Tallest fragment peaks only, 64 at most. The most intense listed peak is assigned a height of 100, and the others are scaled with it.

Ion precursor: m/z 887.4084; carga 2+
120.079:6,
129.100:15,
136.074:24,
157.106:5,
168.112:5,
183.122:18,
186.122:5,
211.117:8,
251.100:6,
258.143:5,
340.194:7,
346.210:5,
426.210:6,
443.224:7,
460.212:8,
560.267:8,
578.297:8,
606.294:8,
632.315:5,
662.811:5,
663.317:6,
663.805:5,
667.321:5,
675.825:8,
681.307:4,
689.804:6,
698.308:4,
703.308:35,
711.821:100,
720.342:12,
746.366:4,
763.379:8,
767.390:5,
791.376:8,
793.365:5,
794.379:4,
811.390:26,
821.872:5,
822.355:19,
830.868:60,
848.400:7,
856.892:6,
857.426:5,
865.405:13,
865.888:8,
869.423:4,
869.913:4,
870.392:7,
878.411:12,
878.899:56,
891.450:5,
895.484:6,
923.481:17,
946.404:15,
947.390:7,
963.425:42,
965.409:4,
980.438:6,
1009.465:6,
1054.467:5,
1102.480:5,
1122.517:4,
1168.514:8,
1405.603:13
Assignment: RATNYNAGDRSTDYGI
Estimated confidence: 0.99
Theoretical neutral mass: 1772.8078 Da | Mass error: -3.1 ppm | Stretches of unproven order: R1-Y5, S11-D13
Peak annotations: 811.390 y7, 1054.467 y10 +AGD, 1168.514 y11 +N, 606.294 b5, 720.342 b6 +N, 791.376 b7 +A, 848.400 b8 +G, 963.425 b9 +D, 560.267 b10++ +R, 711.821 b13++ +STD, 793.365 b14++ +Y, 821.872 b15++ +G, 794.379 y7-NH3, 211.117 b2-NH3, 426.210 b4-NH3, 703.308 b6-NH3, 946.404 b9-NH3, 1405.603 b13-NH3, 763.379 a7, 878.411 precursor-H2O++, 878.899 precursor-NH3++, 460.212 internal DRST, 136.074 imm. Y

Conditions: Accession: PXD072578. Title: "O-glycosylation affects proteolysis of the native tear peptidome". Origin (species): Homo sapiens. Conditions of this sample: material: tear fluid; extract: endogenous peptides (10 kDa filtrate). These are peptides measured without any protease digest. Fragmentation by HCD; spectra measured on Orbitrap Eclipse.